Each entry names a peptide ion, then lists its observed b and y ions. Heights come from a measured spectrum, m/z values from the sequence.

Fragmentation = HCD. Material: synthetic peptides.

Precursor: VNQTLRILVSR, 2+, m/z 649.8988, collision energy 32
175.119 : 100 <y1>
214.119 : 21 <b2>
262.151 : 19 <y2>
342.177 : 11 <b3>
361.219 : 14 <y3>
428.790 : 11 <y7++>
443.225 : 8 <b4>
469.793 : 8 <b8++>
474.303 : 19 <y4>
479.314 : 7 <y8++>
543.343 : 9 <y9++>
587.388 : 32 <y5>
600.365 : 11 <y10++>
712.410 : 17 <b6>
825.494 : 9 <b7>
938.578 : 26 <b8>
1037.647 : 28 <b9>
1124.679 : 30 <b10>

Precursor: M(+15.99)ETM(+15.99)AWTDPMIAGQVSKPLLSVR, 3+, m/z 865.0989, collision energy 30
175.119 : 6 <y1>
277.085 : 30 <b2>
361.219 : 6 <y3>
378.133 : 14 <b3>
525.168 : 7 <b4>
563.851 : 7 <y10++>
592.362 : 13 <y11++>
596.205 : 15 <b5>
627.880 : 16 <y12++>
684.440 : 51 <y6>
798.469 : 100 <y15++>
812.535 : 8 <y7>
855.982 : 37 <y16++>
899.567 : 28 <y8>
906.506 : 62 <y17++>
998.636 : 16 <y9>
999.546 : 43 <y18++>
1035.064 : 34 <y19++>
1108.582 : 11 <y20++>
1159.106 : 13 <y21++>
1183.716 : 27 <y11>
1254.753 : 35 <y12>
1367.837 : 9 <y13>
1595.930 : 11 <y15>

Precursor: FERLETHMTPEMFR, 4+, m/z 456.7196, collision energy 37
175.119 : 88 <y1>
305.156 : 26 <b7+++>
322.187 : 71 <y2>
340.165 : 3 <y5++>
453.228 : 100 <y3>
457.230 : 86 <b7++>
522.750 : 19 <b8++>
573.274 : 28 <b9++>
582.270 : 27 <y4>
675.346 : 27 <b5>
679.323 : 35 <y5>
776.394 : 50 <b6>
913.453 : 34 <b7>

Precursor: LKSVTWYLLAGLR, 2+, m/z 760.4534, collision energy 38
175.119 : 51 <y1>
242.186 : 32 <b2>
288.203 : 6 <y2>
329.218 : 21 <b3>
345.224 : 14 <y3>
416.262 : 20 <y4>
529.346 : 21 <y5>
642.430 : 26 <y6>
805.493 : 49 <y7>
991.561 : 54 <b8>
991.572 : 54 <y8>
1092.620 : 86 <y9>
1191.688 : 26 <y10>
1278.720 : 100 <y11>

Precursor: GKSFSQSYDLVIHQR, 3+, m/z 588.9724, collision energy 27
175.119 : 36 <y1>
186.124 : 68 <b2>
277.164 : 16 <y4++>
303.178 : 26 <y2>
383.240 : 17 <y6++>
440.236 : 67 <y3>
553.320 : 100 <y4>
606.798 : 17 <b11++>
652.389 : 42 <y5>
673.347 : 58 <y11++>
746.881 : 51 <y12++>
790.397 : 77 <y13++>
880.500 : 23 <y7>
1000.437 : 35 <b9>
1113.521 : 21 <b10>

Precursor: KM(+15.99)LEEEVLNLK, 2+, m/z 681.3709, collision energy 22
147.113 : 39 <y1>
260.197 : 17 <y2>
276.138 : 22 <b2>
374.240 : 16 <y3>
389.222 : 7 <b3>
487.324 : 22 <y4>
518.264 : 7 <b4>
551.776 : 19 <b9++>
586.392 : 20 <y5>
608.318 : 34 <b10++>
617.323 : 48 <y10++>
715.435 : 15 <y6>
776.349 : 15 <b6>
844.477 : 19 <y7>
875.418 : 21 <b7>
973.520 : 18 <y8>
988.502 : 16 <b8>
1086.604 : 46 <y9>
1102.545 : 25 <b9>
1215.629 : 61 <b10>
1233.640 : 100 <y10>

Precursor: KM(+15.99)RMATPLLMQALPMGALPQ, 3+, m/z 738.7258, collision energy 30
147.076 : 13 <y1>
244.129 : 100 <y2>
357.213 : 3 <y3>
368.186 : 1 <b6++>
473.254 : 1 <b8++>
529.796 : 1 <b9++>
595.316 : 1 <b10++>
634.316 : 1 <b5>
659.346 : 3 <b11++>
694.864 : 9 <b12++>
713.365 : 1 <y7>
735.364 : 1 <b6>
751.406 : 9 <b13++>
799.933 : 1 <b14++>
865.453 : 1 <b15++>
893.964 : 3 <b16++>
897.486 : 2 <y9>
929.482 : 7 <b17++>
945.501 : 1 <b8>
986.024 : 3 <b18++>
1058.585 : 1 <b9>
1189.625 : 1 <b10>
1317.684 : 1 <b11>
1388.721 : 1 <b12>
1501.805 : 3 <b13>

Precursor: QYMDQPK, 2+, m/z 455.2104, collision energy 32
147.113 : 10 <y1>
244.166 : 100 <y2>
292.129 : 3 <b2>
309.649 : 6 <y5++>
372.224 : 13 <y3>
487.251 : 53 <y4>
538.197 : 3 <b4>
618.292 : 73 <y5>
763.308 : 3 <b6>
781.355 : 11 <y6>

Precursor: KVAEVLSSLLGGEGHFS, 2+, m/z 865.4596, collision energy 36
106.050 : 8 <y1>
228.171 : 33 <b2>
253.118 : 11 <y2>
299.208 : 28 <b3>
390.177 : 54 <y3>
428.250 : 30 <b4>
447.199 : 58 <y4>
527.319 : 43 <b5>
576.241 : 19 <y5>
633.263 : 35 <y6>
640.403 : 35 <b6>
690.284 : 100 <y7>
727.435 : 12 <b7>
739.404 : 31 <b15++>
803.368 : 53 <y8>
812.938 : 6 <b16++>
814.467 : 13 <b8>
916.452 : 18 <y9>
927.551 : 14 <b9>
1003.484 : 27 <y10>
1040.635 : 8 <b10>
1090.516 : 44 <y11>
1203.600 : 37 <y12>
1302.669 : 17 <y13>
1340.742 : 10 <b14>
1431.711 : 7 <y14>
1502.749 : 11 <y15>